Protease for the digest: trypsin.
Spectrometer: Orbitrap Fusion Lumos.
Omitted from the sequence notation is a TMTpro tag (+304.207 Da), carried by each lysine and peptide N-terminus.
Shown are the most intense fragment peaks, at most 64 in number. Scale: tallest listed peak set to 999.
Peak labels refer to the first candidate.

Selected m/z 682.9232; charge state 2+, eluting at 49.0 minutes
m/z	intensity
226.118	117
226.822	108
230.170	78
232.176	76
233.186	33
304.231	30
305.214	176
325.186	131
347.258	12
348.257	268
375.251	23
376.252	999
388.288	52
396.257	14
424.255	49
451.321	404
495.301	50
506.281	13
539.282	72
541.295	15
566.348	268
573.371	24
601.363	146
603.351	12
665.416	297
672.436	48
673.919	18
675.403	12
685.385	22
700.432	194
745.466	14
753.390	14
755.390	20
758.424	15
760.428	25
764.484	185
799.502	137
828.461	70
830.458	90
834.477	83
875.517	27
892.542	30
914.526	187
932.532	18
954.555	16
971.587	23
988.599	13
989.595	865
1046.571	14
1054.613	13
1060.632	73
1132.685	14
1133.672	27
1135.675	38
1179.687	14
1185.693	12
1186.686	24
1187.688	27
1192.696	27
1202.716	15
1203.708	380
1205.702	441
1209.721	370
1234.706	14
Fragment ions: 451.321: y(1) +K, 566.348: y(2) +D, 665.416: y(3) +V, 764.484: y(4) +V, 892.542: y(5) +Q, 989.595: y(6) +P, 495.301: y(6)^2, 376.252: b(1) +A, 601.363: b(3) +PQ, 700.432: b(4) +V, 799.502: b(5) +V, 914.526: b(6) +D, 875.517: y(5)-17, 971.587: y(6)-18, 348.257: a(1), 573.371: a(3), 672.436: a(4), 673.919: parent-18^2, 226.118: PQ internal, 325.186: PQV internal, 424.255: PQVV internal, 539.282: PQVVD internal, 305.214: whole tag
Best match: APQVVDK 0.99
Chemical formula: C49[13C]14H107N11[15N]4O17 | Theoretical neutral mass: 1363.8320 Da | Error: -0.1 ppm | Bond coverage: 6 of 6 | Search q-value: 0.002 | Measured neutral mass: 1363.832 Da | Termini: one end was not made by the enzyme | Order not fixed by the main ion series: none